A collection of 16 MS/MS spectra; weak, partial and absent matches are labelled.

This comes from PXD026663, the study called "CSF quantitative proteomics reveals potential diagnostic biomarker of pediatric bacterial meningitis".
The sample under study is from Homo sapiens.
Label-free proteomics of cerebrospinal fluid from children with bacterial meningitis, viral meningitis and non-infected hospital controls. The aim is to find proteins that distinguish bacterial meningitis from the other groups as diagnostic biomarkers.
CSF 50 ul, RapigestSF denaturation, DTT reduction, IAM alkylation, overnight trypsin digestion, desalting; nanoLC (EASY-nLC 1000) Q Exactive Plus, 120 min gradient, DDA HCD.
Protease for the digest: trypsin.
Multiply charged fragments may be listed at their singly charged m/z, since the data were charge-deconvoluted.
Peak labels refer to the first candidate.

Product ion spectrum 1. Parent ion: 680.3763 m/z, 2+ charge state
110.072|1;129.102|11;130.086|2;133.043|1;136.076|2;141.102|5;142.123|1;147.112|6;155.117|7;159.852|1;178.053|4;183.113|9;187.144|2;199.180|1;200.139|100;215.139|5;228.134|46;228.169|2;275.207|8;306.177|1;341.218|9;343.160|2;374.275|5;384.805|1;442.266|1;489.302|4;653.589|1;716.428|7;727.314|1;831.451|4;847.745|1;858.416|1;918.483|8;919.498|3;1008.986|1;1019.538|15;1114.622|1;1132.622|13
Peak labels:
- 147.112: y1 +K
- 275.207: y2 +K
- 374.275: y3 +V
- 489.302: y4 +D
- 716.428: y6 +NI
- 831.451: y7 +N[Deamidated]
- 918.483: y8 +S
- 1019.538: y9 +T
- 1132.622: y10 +L
- 228.134: b2 +NI
- 341.218: b3 +L
- 442.266: b4 +T
- 129.102: y1-H2O
- 130.086: y1-NH3
- 200.139: a2
- 187.144: int LT-CO
- 215.139: int LT
- 228.169: int VK
- 343.160: int N[Deamidated]NI
Best hit: NILTSN[Deamidated]NIDVKK
Chance of being right: 0.95
Competing matches: nothing close

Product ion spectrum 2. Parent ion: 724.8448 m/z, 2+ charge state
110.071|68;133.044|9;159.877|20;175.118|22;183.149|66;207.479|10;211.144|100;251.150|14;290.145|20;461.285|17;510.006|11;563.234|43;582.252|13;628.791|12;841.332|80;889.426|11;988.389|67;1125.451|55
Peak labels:
- 175.118: y1 +R
- 290.145: y2 +D
- 582.252: y4 +YE
- 841.332: y7 +GSD
- 988.389: y8 +F
- 1125.451: y9 +H
- 563.234: y9^2
- 211.144: b2 +PI
- 461.285: b4 +IH
- 628.791: b11-H2O^2
- 183.149: a2
- 251.150: int IH
- 110.071: imm(H)
Best hit: PIIHFGSDYEDR
Chance of being right: 0.99
Competing matches: nothing close

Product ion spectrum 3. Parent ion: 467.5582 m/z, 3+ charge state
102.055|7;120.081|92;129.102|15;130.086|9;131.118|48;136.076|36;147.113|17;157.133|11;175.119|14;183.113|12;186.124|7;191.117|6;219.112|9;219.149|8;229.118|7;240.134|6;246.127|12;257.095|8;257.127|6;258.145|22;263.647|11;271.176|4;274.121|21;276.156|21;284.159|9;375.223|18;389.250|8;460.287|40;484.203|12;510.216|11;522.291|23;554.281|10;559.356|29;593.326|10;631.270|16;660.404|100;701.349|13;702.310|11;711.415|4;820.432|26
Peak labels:
- 147.113: y1 +K
- 820.432: b9
- 129.102: y1-H2O
- 130.086: y1-NH3
- 120.081: imm(F)
Best hit: TLAATGTGFDC[Carbamidomethyl]ASK at M+1
Chance of being right: 0.50
Competing matches: MLRGSASSTSM[Oxidation]EK (0.20)
Another sequence also explains some of the peaks.

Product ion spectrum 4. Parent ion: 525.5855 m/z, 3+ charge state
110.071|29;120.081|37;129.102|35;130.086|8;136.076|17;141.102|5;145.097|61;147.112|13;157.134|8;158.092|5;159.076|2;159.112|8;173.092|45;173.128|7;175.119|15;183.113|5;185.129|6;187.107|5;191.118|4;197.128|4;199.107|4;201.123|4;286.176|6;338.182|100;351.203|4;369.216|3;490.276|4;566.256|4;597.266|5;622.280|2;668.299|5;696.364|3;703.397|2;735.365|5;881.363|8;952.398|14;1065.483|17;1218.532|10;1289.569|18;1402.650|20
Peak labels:
- 175.119: y1 +R
- 338.182: y2 +Y
- 597.266: y5 +SGD
- 668.299: y6 +A
- 566.256: y11^2
- 1218.532: y12 +S
- 1289.569: y13 +A
- 1402.650: y14 +L
- 173.092: b2 +TA
- 286.176: b3 +L
- 158.092: y1-NH3
- 145.097: a2
- 157.134: int AL-CO
- 159.076: int AS
- 185.129: int AL
- 136.076: imm(Y)
Best hit: TALASGGVLDASGDYR with a sodium ion in place of a proton (+21.982 Da) (unlocalised)
Chance of being right: 0.90
Competing matches: nothing close

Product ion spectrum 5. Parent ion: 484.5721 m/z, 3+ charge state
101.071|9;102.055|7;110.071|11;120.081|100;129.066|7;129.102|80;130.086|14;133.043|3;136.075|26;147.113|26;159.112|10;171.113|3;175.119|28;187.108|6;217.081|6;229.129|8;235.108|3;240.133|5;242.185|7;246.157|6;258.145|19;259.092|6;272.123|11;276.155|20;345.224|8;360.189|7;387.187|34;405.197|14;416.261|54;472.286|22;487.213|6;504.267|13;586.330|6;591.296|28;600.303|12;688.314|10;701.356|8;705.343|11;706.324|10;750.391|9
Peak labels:
- 147.113: y1 +K
- 276.155: y2 +E
- 405.197: y3 +E
- 504.267: y4 +V
- 591.296: y5 +S
- 705.343: y6 +N
- 242.185: b2 +LK
- 600.303: b5 +QN[Deamidated]D
- 129.102: y1-H2O
- 130.086: y1-NH3
- 258.145: y2-H2O
- 387.187: y3-H2O
- 688.314: y6-NH3
- 159.112: int SV-CO
- 187.108: int SV
- 259.092: int EE
- 487.213: int KQN[Deamidated]D
- 101.071: imm(Q)
- 102.055: imm(E)
- 120.081: imm(F)
Best hit: LKQN[Deamidated]DFNSVEEK
Chance of being right: 0.75
Competing matches: LKQ[Deamidated]NDFNSVEEK (0.15); LKQNDFN[Deamidated]SVEEK (0.10)
The site of the modification is ambiguous.

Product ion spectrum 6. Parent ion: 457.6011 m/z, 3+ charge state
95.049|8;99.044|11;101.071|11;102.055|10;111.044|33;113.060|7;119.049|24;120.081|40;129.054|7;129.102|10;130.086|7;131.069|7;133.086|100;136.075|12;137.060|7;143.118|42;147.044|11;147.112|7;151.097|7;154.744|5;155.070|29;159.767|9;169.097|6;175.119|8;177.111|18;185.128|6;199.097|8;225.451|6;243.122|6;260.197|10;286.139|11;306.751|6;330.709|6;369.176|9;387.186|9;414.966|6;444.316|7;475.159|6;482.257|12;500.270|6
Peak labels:
- 147.112: y1 +K
- 260.197: y2 +L
- 444.316: y4 +AL
- 286.139: b2 +[Carbamidomethyl]-LD
- 387.186: b3 +T
- 500.270: b4 +L
- 129.102: y1-H2O
- 130.086: y1-NH3
- 369.176: b3-H2O
- 482.257: b4-H2O
- 143.118: a1
- 101.071: imm(Q)
- 102.055: imm(E)
Best hit: [Carbamidomethyl]-LDTLAQEVALLK
Chance of being right: 0.60
Competing matches: LD[Carbamidomethyl]TLAQEVALLK (0.10)
The site of the modification is ambiguous.

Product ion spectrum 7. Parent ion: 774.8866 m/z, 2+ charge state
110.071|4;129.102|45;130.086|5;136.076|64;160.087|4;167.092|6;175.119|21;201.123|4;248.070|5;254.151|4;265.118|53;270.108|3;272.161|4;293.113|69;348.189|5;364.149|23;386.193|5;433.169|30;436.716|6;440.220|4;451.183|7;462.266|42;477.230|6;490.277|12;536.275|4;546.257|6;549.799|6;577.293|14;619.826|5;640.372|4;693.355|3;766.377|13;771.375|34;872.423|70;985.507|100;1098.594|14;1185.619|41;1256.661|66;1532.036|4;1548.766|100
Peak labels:
- 175.119: y1 +R
- 462.266: y4 +SSI
- 577.293: y5 +D
- 771.375: y6 +H[Carbamidomethyl]
- 386.193: y6^2
- 872.423: y7 +T
- 436.716: y7^2
- 985.507: y8 +L
- 1098.594: y9 +I
- 549.799: y9^2
- 1185.619: y10 +S
- 1256.661: y11 +A
- 693.355: y12^2 +E
- 293.113: b2 +YE
- 364.149: b3 +A
- 451.183: b4 +S
- 619.826: y11-H2O^2
- 433.169: b4-H2O
- 546.257: b5-H2O
- 265.118: a2
- 766.377: prec-NH3^2
- 1548.766: prec
- 201.123: int SI
- 254.151: int ASI-H2O
- 272.161: int ASI
- 110.071: imm(H)
- 136.076: imm(Y)
Best hit: YEASILTH[Carbamidomethyl]DSSIR
Chance of being right: 0.75
Competing matches: nothing close

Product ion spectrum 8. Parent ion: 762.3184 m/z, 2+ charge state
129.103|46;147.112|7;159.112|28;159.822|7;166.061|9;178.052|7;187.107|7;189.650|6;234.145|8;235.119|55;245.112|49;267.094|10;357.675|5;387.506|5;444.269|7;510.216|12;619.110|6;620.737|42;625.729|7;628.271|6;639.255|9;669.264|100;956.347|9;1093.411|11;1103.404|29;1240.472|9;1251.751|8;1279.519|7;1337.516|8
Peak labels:
- 245.112: y2 +PE
- 510.216: y4 +KD[Cation:Na]
- 956.347: y8
- 1103.404: y9 +F
- 1240.472: y10 +H
- 620.737: y10^2
- 1337.516: y11 +P
- 669.264: y11^2
- 187.107: b2 +SV
- 1279.519: b11
- 159.112: a2
- 235.119: int PH
Best hit: SVPHFSDEDKDPE plus a sodium ion in place of a proton (+21.982 Da), site not determined
Chance of being right: 0.90
Competing matches: nothing close

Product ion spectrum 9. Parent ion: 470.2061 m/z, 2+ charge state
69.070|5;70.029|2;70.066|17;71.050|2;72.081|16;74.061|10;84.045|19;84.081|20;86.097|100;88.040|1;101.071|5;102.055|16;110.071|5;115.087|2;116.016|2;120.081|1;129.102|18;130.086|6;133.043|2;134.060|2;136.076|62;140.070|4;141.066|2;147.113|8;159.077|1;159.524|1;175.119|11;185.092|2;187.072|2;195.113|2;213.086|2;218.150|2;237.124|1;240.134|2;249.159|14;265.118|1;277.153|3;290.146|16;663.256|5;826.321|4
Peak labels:
- 175.119: y1 +R
- 290.146: y2 +D
- 663.256: y5 +EEN[Deamidated]
- 826.321: y6 +Y
- 277.153: b2 +IY
- 249.159: a2
- 84.045: imm(E-H2O)
- 86.097: imm(L/I)
- 88.040: imm(D)
- 102.055: imm(E)
- 136.076: imm(Y)
Best hit: IYEEN[Deamidated]DR
Chance of being right: 0.35
Competing matches: nothing close

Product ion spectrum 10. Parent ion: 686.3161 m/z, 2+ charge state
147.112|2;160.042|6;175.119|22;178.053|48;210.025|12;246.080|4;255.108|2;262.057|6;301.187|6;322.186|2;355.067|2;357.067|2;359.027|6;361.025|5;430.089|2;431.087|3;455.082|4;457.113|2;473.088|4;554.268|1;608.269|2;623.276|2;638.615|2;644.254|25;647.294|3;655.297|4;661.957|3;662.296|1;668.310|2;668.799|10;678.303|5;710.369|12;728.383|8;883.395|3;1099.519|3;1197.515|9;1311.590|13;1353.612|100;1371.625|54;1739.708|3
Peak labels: no ion series assigned
Best hit: no reliable match

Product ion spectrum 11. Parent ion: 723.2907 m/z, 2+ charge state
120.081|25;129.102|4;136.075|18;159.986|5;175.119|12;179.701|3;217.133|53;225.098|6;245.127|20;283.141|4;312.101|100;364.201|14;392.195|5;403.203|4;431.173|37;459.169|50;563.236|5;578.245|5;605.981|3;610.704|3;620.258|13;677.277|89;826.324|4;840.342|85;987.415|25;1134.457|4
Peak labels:
- 175.119: y1 +R
- 403.203: y4 +GGN
- 563.236: y5 +C[Carbamidomethyl]
- 620.258: y6 +G
- 677.277: y7 +G
- 840.342: y8 +Y
- 987.415: y9 +F
- 312.101: b3 +C[Pyro-carbamidomethyl]AP
- 459.169: b4 +F
- 826.324: b7 +FYG
- 431.173: a4
- 217.133: int PF-CO
- 245.127: int PF
- 392.195: int PFF
- 120.081: imm(F)
- 136.075: imm(Y)
Best hit: C[Pyro-carbamidomethyl]APFFYGGC[Carbamidomethyl]GGNR
Chance of being right: 0.70
Competing matches: nothing close

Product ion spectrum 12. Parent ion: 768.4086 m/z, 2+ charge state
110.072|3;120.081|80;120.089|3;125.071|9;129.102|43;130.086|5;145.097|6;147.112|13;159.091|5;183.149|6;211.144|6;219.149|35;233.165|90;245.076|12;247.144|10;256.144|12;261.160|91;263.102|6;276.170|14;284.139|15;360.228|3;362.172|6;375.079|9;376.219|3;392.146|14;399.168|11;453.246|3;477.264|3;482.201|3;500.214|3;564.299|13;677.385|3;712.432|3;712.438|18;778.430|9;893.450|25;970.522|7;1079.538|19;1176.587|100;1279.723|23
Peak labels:
- 147.112: y1 +K
- 376.219: y3 +TQ
- 477.264: y4 +T
- 564.299: y5 +S
- 677.385: y6 +L
- 778.430: y7 +T
- 893.450: y8 +D
- 1079.538: y9 +W
- 1176.587: y10 +P
- 261.160: b2 +FI
- 360.228: b3 +V
- 129.102: y1-H2O
- 130.086: y1-NH3
- 233.165: a2
- 256.144: int PW-CO
- 284.139: int PW
- 399.168: int PWD
- 500.214: int PWDT
- 120.081: imm(F)
- 159.091: imm(W)
Best hit: FIVPWDTLSTTQK
Chance of being right: 0.99
Competing matches: nothing close

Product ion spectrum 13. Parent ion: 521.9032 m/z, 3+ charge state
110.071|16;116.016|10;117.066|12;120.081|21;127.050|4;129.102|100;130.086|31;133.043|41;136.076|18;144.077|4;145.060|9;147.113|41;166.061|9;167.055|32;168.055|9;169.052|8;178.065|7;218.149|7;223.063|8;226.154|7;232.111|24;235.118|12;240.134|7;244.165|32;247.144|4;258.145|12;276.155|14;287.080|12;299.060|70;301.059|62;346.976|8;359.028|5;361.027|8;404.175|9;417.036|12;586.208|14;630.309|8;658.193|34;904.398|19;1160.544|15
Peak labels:
- 147.113: y1 +K
- 244.165: y2 +P
- 1160.544: y10
- 630.309: y11^2 +V
- 145.060: b2 +GS
- 129.102: y1-H2O
- 130.086: y1-NH3
- 226.154: y2-H2O
- 127.050: b2-H2O
- 287.080: b3-H2O
- 117.066: a2
- 133.043: imm(C(cam))
Best hit: GSC[Carbamidomethyl]VN[Deamidated]NSEEKDVPK
Chance of being right: 0.45
Competing matches: GSC[Carbamidomethyl]VNN[Deamidated]SEEKDVPK (0.45)
The site of the modification is ambiguous.

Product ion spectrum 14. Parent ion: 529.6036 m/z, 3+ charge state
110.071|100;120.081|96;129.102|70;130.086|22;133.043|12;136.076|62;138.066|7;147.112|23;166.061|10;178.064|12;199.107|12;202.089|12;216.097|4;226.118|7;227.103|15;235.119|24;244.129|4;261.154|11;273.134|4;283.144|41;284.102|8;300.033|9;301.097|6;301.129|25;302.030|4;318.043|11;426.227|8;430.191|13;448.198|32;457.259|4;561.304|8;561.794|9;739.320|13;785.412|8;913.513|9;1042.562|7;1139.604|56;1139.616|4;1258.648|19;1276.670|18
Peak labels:
- 147.112: y1 +K
- 261.154: y2 +N
- 785.412: y7
- 913.513: y8 +K
- 457.259: y8^2
- 1042.562: y9 +E
- 1139.604: y10 +P
- 1276.670: y11 +H
- 426.227: y11^3
- 448.198: b3 +FYH
- 273.134: b4^2 +P
- 129.102: y1-H2O
- 130.086: y1-NH3
- 244.129: y2-NH3
- 561.304: y10-H2O^2
- 561.794: y10-NH3^2
- 1258.648: y11-H2O
- 430.191: b3-H2O
- 283.144: a2
- 199.107: int PE-CO
- 227.103: int PE
- 235.119: int HP
- 301.129: int YH
- 110.071: imm(H)
- 120.081: imm(F)
- 136.076: imm(Y)
Best hit: FYHPEKED[Dehydrated]GKLNK
Chance of being right: 0.60
Competing matches: FYHPEKE[Dehydrated]DGKLNK (0.20)
The site of the modification is ambiguous.

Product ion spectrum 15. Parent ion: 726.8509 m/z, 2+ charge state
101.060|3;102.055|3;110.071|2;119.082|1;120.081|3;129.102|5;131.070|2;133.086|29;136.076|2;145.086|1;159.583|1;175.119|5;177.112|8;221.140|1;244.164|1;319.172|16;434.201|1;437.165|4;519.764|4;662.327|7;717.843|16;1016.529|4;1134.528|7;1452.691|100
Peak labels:
- 175.119: y1 +R
- 319.172: y3 +SG
- 434.201: y4 +D
- 1016.529: y9
- 662.327: y12^2 +GLD[Cation:Na]
- 437.165: b4
- 1134.528: b10
- 102.055: a1
- 717.843: prec-H2O^2
- 1452.691: prec
Best hit: EGLDLQVLEDSGR and a sodium ion in place of a proton (+21.982 Da), position not fixed by the fragments
Chance of being right: 0.40
Competing matches: nothing close

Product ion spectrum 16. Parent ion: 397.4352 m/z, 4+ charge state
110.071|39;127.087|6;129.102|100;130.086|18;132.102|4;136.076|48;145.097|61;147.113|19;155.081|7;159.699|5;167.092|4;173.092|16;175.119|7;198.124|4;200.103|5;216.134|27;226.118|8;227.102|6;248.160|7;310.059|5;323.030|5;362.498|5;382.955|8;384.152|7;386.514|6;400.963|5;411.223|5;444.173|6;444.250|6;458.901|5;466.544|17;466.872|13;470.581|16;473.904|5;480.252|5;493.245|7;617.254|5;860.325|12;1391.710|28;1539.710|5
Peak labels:
- 147.113: y1 +K
- 248.160: y2 +T
- 411.223: y3 +Y
- 493.245: y8^2
- 386.514: y10^3 +GD
- 173.092: b2 +TA
- 129.102: y1-H2O
- 130.086: y1-NH3
- 155.081: b2-H2O
- 145.097: a2
- 200.103: int AQ
- 110.071: imm(H)
- 136.076: imm(Y)
Best hit: TAQEGDHGSH[Carbamidomethyl]VYTK
Chance of being right: 0.20
Competing matches: TAQEGDH[Carbamidomethyl]GSHVYTK (0.15)
The site of the modification is ambiguous.